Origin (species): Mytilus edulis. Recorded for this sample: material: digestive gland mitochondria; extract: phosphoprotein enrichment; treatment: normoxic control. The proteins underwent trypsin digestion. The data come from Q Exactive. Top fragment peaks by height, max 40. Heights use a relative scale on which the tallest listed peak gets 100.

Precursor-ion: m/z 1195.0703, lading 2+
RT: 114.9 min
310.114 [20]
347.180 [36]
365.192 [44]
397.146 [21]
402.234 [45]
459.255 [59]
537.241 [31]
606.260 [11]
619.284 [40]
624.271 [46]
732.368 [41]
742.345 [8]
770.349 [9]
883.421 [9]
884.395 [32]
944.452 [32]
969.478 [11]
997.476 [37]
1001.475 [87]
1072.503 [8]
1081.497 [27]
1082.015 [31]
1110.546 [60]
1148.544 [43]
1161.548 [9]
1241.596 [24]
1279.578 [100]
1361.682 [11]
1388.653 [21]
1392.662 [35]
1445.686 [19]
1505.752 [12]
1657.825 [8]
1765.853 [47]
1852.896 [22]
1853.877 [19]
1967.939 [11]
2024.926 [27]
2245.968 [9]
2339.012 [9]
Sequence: NLHGDSPYLIMFGPDIC(cam)GPGTK (prob. 99%)
PTMs: carbamidomethylation on C17 | Molecular formula: C106H161N27O32S2 | Theoretical neutral mass: 2388.1242 Da | Explained intensity: 90% | Backbone bonds with an ion: 15 of 21 | Measured neutral mass: 2388.126 Da | Order taken from the database: N1-L2, P7-Y8, P14-D15, P19-K22
Ions assigned:
310.114 [20] = internal HGD
347.180 [36] = b3-18
365.192 [44] = b3
397.146 [21] = internal HGDS
402.234 [45] = y4
459.255 [59] = y5
537.241 [31] = b5
606.260 [11] = b6-18
619.284 [40] = y6
624.271 [46] = b6
732.368 [41] = y7
742.345 [8] = unassigned
770.349 [9] = unassigned
883.421 [9] = y16^2
884.395 [32] = b8
944.452 [32] = y9
969.478 [11] = a9
997.476 [37] = b9
1001.475 [87] = y10
1072.503 [8] = y20-18^2
1081.497 [27] = y20^2
1082.015 [31] = unassigned
1110.546 [60] = b10
1148.544 [43] = y11
1161.548 [9] = unassigned
1241.596 [24] = b11
1279.578 [100] = y12
1361.682 [11] = unassigned
1388.653 [21] = b12
1392.662 [35] = y13
1445.686 [19] = b13
1505.752 [12] = y14
1657.825 [8] = unassigned
1765.853 [47] = y16
1852.896 [22] = y17
1853.877 [19] = unassigned
1967.939 [11] = y18
2024.926 [27] = y19
2245.968 [9] = unassigned
2339.012 [9] = unassigned